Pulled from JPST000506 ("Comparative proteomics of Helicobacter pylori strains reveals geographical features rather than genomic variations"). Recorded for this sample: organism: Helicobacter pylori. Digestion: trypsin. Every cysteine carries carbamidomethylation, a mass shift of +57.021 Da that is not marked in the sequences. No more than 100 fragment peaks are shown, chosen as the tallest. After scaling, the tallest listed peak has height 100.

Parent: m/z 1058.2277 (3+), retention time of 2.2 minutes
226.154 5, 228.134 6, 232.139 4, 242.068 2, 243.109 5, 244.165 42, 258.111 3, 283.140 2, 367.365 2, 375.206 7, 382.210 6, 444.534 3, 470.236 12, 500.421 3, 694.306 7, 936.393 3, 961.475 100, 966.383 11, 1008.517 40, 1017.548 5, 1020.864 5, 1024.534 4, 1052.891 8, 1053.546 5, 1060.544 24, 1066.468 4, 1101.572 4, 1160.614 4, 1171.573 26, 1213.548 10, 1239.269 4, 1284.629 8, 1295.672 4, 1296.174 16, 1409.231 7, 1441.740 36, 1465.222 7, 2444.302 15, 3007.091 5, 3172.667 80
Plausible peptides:
- INQNLFLQGLRDKYNALYGQFSTLMPK (probable, 90%)
Calculated monoisotopic mass: 3171.6539 Da
Intensity explained: 43%
Backbone bonds with an ion: 9 of 26
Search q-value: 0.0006
Residues the ladder does not order: I1-N2, F6-Q8, G9-L17, G19-L24, P26-K27
Ions assigned: 3172.667 = precursor, 244.165 = y2, 1008.517 = y9, 1171.573 = y10, 470.236 = b4, 375.206 = y3, 1409.231 = y24(2+), 228.134 = b2, 226.154 = y2-18, 1295.672 = y22(2+), 1101.572 = y19(2+)